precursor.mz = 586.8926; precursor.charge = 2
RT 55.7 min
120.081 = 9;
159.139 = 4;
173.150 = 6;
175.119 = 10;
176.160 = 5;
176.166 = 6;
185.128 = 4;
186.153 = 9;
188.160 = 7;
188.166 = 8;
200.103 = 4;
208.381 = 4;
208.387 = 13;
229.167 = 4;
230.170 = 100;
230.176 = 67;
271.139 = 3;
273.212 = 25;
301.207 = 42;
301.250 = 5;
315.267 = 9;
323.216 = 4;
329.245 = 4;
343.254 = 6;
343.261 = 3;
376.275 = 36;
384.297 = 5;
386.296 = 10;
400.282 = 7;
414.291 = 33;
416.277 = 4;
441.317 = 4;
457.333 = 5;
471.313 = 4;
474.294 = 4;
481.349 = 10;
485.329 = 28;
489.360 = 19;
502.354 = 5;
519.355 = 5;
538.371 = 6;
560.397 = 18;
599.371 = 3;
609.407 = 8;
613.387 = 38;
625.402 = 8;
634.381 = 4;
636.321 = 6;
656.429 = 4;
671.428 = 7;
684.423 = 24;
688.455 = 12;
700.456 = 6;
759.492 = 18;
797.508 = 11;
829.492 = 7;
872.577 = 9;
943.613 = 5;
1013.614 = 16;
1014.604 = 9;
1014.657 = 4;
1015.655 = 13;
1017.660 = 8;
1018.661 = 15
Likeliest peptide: (+229.16)-ALAQALK(+229.16) [0.80] / (+229.16)-ALAQAIK(+229.16) [0.20]
Observed mass: 1171.771 Da
Peak labels for the leading candidate: y1+ 376.275, y2+ 489.360, y3+ 560.397, y4+ 688.455, y5+ 759.492, y6+ 872.577, b1+ 301.207, b2+ 414.291, b3+ 485.329, b4+ 613.387, b5+ 684.423, b6+ 797.508, y4-NH3+ 671.428, a1+ 273.212, a2+ 386.296, a3+ 457.333, a5+ 656.429, LA internal 185.128, AQ internal 200.103, AQA internal 271.139, intact tag 230.170

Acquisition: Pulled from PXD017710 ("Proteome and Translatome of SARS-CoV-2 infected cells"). Species of origin: Homo sapiens. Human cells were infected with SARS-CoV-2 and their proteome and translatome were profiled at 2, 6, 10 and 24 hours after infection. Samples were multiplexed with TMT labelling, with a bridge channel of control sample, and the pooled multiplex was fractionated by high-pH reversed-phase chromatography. Sample conditions: run type: fraction series; material: cells; fraction: 7. Proteolytic enzyme: trypsin. Tandem mass spectra were obtained on Q Exactive HF by means of HCD fragmentation.